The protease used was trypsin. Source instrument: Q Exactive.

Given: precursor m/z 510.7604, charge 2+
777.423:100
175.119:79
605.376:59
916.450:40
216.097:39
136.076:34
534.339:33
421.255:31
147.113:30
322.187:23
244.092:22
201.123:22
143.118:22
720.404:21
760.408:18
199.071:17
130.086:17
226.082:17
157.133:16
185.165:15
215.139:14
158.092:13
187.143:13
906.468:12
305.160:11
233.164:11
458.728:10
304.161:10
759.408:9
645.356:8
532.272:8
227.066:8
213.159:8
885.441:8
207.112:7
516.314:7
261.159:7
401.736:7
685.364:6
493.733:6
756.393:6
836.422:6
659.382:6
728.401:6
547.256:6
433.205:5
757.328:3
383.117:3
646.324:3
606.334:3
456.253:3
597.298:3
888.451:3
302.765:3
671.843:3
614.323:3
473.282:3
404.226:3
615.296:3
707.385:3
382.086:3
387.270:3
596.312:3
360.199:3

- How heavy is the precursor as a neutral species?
  The calculation (m/z − 1.00728) × 2 returns 1019.506 Da.

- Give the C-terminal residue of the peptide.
  The residue is arginine (R).

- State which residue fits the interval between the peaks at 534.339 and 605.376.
  Gap 71.037: alanine (A), residue mass 71.037.

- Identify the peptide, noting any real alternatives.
  1. NEGDALVFR: 99%

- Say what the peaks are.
  y1 at 175.119; y2 at 322.187; y3 at 421.255; y4 at 534.339; y5 at 605.376; y6 at 720.404; y7 at 777.423; y8 at 906.468; b2 at 244.092; y1-17 at 158.092; y2-17 at 305.160; y3-17 at 404.226; y7-18 at 759.408; y8-18 at 888.451; b2-18 at 226.082; b2-17 at 227.066; a2 at 216.097; LV-28 internal at 185.165; LV internal at 213.159

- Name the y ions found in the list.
  y1, y2, y3, y4, y5, y6, y7 and y8.